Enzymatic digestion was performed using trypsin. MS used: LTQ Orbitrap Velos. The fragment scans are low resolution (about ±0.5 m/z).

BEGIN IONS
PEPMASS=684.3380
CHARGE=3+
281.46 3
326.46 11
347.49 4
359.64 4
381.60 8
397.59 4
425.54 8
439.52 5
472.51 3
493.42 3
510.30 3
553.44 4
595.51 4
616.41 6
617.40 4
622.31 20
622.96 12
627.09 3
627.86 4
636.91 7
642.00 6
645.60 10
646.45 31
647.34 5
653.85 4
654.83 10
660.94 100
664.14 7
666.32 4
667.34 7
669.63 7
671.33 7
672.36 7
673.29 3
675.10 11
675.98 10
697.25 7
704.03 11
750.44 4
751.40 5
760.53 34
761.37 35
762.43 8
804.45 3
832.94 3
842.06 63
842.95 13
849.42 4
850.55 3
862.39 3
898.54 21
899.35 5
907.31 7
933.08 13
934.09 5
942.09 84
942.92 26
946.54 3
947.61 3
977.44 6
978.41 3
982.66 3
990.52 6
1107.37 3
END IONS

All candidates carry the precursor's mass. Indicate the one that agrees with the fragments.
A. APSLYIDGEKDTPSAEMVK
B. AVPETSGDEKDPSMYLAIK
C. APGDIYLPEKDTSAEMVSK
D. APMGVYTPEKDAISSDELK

Option A. Ion types: b and y; matched: 17 for A, 5 for B, 6 for C and 9 for D.

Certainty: confident
Fragment matches:
553.44: y10++
595.51: b11++
645.60: b6
660.94: y18+++
704.03: y13++
760.53: b7 or y14++
761.37: y7
762.43: y7 iso1
842.06: y15++
898.54: y16++
933.08: y17-H2O++
942.09: y17++
946.54: b9
977.44: y9
978.41: y9 iso1